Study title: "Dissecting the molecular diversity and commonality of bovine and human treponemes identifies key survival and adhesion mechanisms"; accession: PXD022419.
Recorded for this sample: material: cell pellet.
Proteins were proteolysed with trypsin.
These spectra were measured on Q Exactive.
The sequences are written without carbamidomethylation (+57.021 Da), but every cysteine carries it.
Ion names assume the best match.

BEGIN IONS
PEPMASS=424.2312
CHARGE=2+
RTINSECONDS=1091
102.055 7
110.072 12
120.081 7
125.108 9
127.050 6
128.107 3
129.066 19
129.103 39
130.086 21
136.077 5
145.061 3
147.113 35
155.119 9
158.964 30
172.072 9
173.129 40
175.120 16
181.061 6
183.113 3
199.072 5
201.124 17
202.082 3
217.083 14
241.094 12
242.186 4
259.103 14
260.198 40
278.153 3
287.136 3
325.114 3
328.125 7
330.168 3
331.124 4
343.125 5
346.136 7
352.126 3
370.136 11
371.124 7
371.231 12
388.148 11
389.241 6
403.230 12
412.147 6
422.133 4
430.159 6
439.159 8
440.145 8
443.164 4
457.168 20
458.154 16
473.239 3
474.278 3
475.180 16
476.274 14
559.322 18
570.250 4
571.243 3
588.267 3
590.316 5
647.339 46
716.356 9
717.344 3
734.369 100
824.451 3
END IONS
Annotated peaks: 734.369 (y(7)) | 647.339 (y(6)) | 173.129 (a(2)) | 260.198 (y(2)) | 129.103 (y(1)-H2O) | 147.113 (y(1)) | 130.086 (y(1)-NH3) | 201.124 (b(2)) | 259.103 (int(SGN)) | 217.083 (int(SE)) | 476.274 (y(4)) | 241.094 (int(SGN-H2O)) | 371.231 (y(3)-H2O) | 388.148 (int(GNSE)) | 172.072 (int(GN)) | 716.356 (y(7)-H2O) | 346.136 (int(SGNS)) | 102.055 (Imm-E) | 127.050 (int(SG-H2O)) | 389.241 (y(3)) | 590.316 (y(5)) | 199.072 (int(SE-H2O)) | 570.250 (b(6)-H2O) | 242.186 (y(2)-H2O) | 331.124 (int(NSE)) | 145.061 (int(SG)) | 717.344 (y(7)-NH3) | 571.243 (b(6)-NH3) | 183.113 (b(2)-H2O) | 588.267 (b(6)) | 330.168 (int(SEI)) | 202.082 (int(NS))
First choice: LSGNSEIK 99%
Modifications: none
Chemical formula: C35H62N10O14
Calculated mass: 846.4447 Da
Precursor mass error: +3.7 ppm
Stretches of unproven order: none